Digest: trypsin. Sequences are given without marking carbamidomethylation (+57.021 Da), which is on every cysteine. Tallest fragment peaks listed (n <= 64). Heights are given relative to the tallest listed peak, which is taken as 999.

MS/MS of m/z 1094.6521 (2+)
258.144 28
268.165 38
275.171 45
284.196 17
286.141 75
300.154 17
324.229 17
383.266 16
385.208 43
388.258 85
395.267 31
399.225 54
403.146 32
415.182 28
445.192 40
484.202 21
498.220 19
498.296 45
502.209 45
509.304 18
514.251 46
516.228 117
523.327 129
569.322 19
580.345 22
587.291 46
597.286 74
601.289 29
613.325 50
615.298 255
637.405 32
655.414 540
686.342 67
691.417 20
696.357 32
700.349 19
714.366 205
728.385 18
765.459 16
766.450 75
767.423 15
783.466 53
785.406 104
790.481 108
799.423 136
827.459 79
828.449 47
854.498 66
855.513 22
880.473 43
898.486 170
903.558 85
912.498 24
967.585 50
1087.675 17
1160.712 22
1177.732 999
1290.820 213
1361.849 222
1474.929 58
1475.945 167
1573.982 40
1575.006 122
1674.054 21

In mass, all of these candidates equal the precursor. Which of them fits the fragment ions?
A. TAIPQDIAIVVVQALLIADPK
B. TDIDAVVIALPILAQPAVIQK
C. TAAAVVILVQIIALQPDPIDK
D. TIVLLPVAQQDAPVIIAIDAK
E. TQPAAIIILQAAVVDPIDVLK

Candidate B: TDIDAVVIALPILAQPAVIQK. How many b and y ions does each candidate match? 1 for A, 17 for B, 0 for C, 0 for D and 0 for E.

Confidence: 99%
Interpreted peaks:
y2-NH3: 258.144
PAV internal: 268.165
y2: 275.171
VIA internal: 284.196
DAV internal: 286.141
IDA internal: 300.154
LPI internal: 324.229
AVVI internal: 383.266
DAVV internal: 385.208
y3: 388.258
IALP internal: 395.267
IDAV internal: 399.225
DIDA internal: 415.182
b4: 445.192
b5-H2O: 498.220
PAVIQ internal: 509.304
b5: 516.228
PILAQ internal: 523.327
b6-H2O: 597.286
b6: 615.298
y12-NH3++: 637.405
y6: 655.414
b7-H2O: 696.357
b7: 714.366
y7-NH3: 766.450
y7: 783.466
b8: 827.459
y8: 854.498
b9-H2O: 880.473
b9: 898.486
y9: 967.585
y11-NH3: 1160.712
y11: 1177.732
y12: 1290.820
y13: 1361.849
y14: 1474.929
y15: 1573.982